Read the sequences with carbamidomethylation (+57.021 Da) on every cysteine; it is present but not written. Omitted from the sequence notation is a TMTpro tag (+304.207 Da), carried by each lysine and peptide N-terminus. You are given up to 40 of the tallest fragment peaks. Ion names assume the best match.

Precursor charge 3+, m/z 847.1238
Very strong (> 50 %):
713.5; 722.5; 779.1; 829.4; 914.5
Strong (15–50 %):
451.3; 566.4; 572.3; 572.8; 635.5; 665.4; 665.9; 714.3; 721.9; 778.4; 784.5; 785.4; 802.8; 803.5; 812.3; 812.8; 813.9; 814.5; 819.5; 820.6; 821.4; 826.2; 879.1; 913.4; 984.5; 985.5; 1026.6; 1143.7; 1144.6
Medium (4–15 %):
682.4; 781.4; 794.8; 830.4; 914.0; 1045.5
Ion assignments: 451.3 y1 +K, 566.4 y2 +D, 713.5 y3 +M(ox), 784.5 y4 +A, 913.4 y5 +E, 984.5 y6 +A, 812.8 y12++, 819.5 b5, 1143.7 b8 +PQV, 665.4 b10++ +GE, 721.9 b11++ +L, 778.4 b12++ +I, 914.0 b15++ +AEA, 1045.5 b17++ +M(ox)D, 803.5 y12-H2O++, 1026.6 b7-H2O, 714.3 y3 isotope, 820.6 b5 isotope, 985.5 y6 isotope
First choice: LSAQDPQVGELIAEAM(ox)DK - confident
Mods: oxidation on M16; Formula: C97[13C]14H185N23[15N]4O37S; Monoisotopic mass: 2538.3497 Da; Explained intensity: 44%; Cleavages seen: 11 of 17; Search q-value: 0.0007; Protein: Chaperonin GroEL (groEL, A0A291QDT9); Position in protein: 149-166; Organism: Streptomyces formicae; Observed mass: 2538.350 Da; Termini: one end was not made by the enzyme; Stretches of unproven order: L1-D5, Q7-V8, G9-E10

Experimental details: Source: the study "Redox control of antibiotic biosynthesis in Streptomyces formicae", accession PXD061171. Organism(s): Streptomyces formicae. Cleaved with trypsin. Instrument = Orbitrap Eclipse; fragmentation = CID. Fragment m/z values are accurate only to about 0.5.